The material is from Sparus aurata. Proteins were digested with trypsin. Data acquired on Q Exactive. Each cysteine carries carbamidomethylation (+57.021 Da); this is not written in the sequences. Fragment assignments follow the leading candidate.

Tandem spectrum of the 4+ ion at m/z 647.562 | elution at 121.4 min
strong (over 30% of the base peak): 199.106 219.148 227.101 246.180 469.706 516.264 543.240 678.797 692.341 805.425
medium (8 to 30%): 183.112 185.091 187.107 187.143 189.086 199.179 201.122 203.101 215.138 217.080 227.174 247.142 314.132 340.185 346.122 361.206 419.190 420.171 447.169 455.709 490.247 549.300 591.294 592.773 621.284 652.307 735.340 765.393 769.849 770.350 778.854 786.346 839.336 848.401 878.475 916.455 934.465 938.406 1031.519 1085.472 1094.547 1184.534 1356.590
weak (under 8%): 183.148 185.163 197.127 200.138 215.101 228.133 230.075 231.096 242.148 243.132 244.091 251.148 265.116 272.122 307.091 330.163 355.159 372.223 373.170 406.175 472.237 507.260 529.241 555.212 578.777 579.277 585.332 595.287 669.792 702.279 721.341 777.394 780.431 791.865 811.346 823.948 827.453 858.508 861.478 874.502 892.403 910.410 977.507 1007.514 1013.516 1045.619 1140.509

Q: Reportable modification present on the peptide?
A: No modifications to list.

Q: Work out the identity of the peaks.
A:
mz,ion
183.112,LS-H2O internal
185.091,SP internal
187.107,DV-CO internal
187.143,IT-CO internal
189.086,a2
197.127,IT-H2O internal
199.106,PE-CO internal
201.122,LS internal
203.101,TT internal
215.101,DV internal
215.138,IT internal
217.080,b2
219.148,VF-CO internal
227.101,PE internal
231.096,TE internal
243.132,EI internal
246.180,y2
247.142,VF internal
272.122,VGD internal
314.132,SPE internal
340.185,PEI internal
346.122,TED internal
361.206,y3
373.170,GDLS internal
419.190,FVGD internal
420.171,b7²⁺
447.169,TTED internal
469.706,b8²⁺
472.237,y4-H2O
490.247,y4
507.260,y9-H2O²⁺
516.264,y9²⁺
543.240,b9²⁺
555.212,b5
591.294,y5
592.773,b10²⁺
621.284,b11²⁺
669.792,b12-H2O²⁺
678.797,b12²⁺
692.341,y6
702.279,b6
735.340,b13²⁺
769.849,b14-H2O²⁺
770.350,b14-H2O²⁺+i
778.854,b14²⁺
805.425,y7
811.346,a7
839.336,b7
910.410,a8
916.455,y8-H2O
934.465,y8
938.406,b8
1013.516,y9-H2O
1031.519,y9
1085.472,b9
1184.534,b10
1356.590,b12

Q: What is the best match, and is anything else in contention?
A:
* DTSNHFHVFVGDLSPEITTEDVK - secure, 99%

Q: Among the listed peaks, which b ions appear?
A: b2, b5, b6, b7, b8, b9, b10, b11, b12, b13 and b14.

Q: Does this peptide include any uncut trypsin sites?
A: None were missed.